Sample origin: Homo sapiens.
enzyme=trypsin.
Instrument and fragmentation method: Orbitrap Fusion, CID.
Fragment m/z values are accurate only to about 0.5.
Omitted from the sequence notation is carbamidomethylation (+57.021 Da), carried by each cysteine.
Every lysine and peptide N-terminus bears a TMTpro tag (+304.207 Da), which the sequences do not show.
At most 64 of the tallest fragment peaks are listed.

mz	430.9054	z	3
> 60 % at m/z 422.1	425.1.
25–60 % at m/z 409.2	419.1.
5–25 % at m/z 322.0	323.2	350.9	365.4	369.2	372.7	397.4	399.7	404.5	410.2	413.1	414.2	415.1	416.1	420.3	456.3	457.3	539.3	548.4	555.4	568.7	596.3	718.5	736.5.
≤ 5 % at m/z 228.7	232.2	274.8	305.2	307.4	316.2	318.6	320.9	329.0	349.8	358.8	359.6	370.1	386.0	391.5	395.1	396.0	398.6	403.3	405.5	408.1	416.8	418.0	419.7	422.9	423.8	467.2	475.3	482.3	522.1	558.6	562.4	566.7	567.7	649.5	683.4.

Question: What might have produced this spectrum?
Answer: VASSSVSHGR - secure, 99%

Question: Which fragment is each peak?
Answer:
mz,ion
232.2,y2
322.0,y6++
369.2,y3
404.5,b1
405.5,b1 iso1
409.2,y8++ or b6-H2O++
425.1,p-H2O+++
456.3,y4
457.3,y4 iso1
475.3,b2
555.4,y5
562.4,b3
736.5,b5

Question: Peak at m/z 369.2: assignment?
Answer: Ion: y3. m/z: 369.2. Corresponds to the last 3 residues (HGR), charge 1+.